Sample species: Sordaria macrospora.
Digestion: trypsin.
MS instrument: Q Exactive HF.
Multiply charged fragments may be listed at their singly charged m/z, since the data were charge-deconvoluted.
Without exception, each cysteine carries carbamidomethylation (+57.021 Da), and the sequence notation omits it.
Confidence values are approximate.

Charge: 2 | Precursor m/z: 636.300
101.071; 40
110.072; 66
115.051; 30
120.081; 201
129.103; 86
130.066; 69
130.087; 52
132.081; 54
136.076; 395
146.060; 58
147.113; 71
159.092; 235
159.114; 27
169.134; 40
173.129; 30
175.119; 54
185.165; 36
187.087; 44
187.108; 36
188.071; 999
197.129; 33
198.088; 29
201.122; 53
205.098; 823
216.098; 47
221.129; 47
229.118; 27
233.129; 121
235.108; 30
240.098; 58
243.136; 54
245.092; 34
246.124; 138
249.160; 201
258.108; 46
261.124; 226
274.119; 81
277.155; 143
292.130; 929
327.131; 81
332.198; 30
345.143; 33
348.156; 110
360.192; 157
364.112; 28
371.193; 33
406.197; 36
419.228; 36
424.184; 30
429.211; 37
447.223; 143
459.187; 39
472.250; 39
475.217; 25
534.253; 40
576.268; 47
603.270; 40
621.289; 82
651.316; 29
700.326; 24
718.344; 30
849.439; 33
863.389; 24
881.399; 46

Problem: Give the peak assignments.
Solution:
205.098 y1 +W
292.130 y2 +S
651.316 y5 +PYV
277.155 b2 +YL
406.197 b3 +E
534.253 b4 +Q
621.289 b5 +S
718.344 b6 +P
881.399 b7 +Y
187.087 y1-H2O
274.119 y2-H2O
700.326 b6-H2O
863.389 b7-H2O
249.160 a2
159.114 internal-VS-CO
187.108 internal-VS
198.088 internal-QS-H2O
216.098 internal-QS
233.129 internal-PY-CO
240.098 internal-EQ-H2O
243.136 internal-LE
258.108 internal-EQ
261.124 internal-PY
327.131 internal-EQS-H2O
345.143 internal-EQS
348.156 internal-SPY
360.192 internal-PYV
371.193 internal-LEQ
447.223 internal-SPYV
101.071 immonium Q
136.076 immonium Y
159.092 immonium W

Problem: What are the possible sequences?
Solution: YLEQSPYVSW
Estimated confidence: 99%
Other possibilities: none

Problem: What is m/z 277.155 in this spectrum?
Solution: It is b2 at m/z 277.155: the first 2 residues (YL), charge 1+.